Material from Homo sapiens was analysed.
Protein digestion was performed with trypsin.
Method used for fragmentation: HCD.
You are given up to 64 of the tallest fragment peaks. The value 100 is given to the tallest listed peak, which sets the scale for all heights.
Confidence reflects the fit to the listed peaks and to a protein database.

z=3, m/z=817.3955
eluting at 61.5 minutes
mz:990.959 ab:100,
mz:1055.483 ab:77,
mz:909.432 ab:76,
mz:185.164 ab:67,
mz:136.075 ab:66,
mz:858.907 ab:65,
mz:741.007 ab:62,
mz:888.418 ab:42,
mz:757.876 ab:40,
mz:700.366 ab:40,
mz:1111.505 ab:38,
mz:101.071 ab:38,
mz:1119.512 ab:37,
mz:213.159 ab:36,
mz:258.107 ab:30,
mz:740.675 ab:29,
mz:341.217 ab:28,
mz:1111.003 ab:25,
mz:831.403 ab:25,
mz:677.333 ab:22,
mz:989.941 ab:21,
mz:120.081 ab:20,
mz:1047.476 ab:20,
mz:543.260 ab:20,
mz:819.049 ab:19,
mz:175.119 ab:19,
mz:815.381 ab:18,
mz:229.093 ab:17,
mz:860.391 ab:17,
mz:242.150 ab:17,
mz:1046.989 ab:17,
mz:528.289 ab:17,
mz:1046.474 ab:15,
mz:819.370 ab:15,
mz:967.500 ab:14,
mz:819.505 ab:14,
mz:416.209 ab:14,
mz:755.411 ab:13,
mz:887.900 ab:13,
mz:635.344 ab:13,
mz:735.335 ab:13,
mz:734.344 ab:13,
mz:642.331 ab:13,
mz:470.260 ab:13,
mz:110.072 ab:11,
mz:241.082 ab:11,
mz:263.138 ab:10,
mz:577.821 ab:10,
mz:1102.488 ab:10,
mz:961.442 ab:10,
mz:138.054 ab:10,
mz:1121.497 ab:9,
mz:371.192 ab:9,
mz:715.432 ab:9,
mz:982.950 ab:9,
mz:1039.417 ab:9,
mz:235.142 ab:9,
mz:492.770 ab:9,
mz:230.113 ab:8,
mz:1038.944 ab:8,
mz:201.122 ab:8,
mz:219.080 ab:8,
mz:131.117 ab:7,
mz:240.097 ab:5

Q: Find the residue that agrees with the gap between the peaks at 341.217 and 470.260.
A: The step is 129.043; glutamate (E) has residue mass 129.043 and matches it.

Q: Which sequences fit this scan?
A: VLQEYTSDDMNVAPGDRVWVR (prob. 99%)

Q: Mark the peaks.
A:
| m/z | ion |
|---|---|
| 175.12 | y1+ |
| 715.43 | y5+ |
| 492.77 | y8++ |
| 528.29 | y9++ |
| 577.82 | y10++ |
| 700.37 | y12++ |
| 757.88 | y13++ |
| 858.91 | y15++ |
| 909.43 | y16++ |
| 990.96 | y17++ |
| 1055.48 | y18++ |
| 1119.51 | y19++ |
| 213.16 | b2+ |
| 341.22 | b3+ |
| 470.26 | b4+ |
| 967.50 | y8-NH3+ |
| 1046.47 | y18-H2O++ |
| 1111.00 | y19-NH3++ |
| 185.16 | a2+ |
| 230.11 | internal QE-CO |
| 240.10 | internal QE-H2O |
| 242.15 | internal LQ |
| 258.11 | internal QE |
| 371.19 | internal LQE |
| 101.07 | imm. Q |
| 136.08 | imm. Y |
| 1111.51 | y19-NH3++ isotope |

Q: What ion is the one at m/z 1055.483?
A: Ion y18++ is the peak at m/z 1055.483: the last 18 residues (EYTSDDMNVAPGDRVWVR), charge 2+.

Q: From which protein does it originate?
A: Brefeldin A-inhibited guanine nucleotide-exchange protein 2 (ARFGEF2, Q9Y6D5), residues 1307 to 1327.

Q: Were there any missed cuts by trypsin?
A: The count is 1, after R17.

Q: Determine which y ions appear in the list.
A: y1, y5, y8, y9, y10, y12, y13, y15, y16, y17, y18 and y19.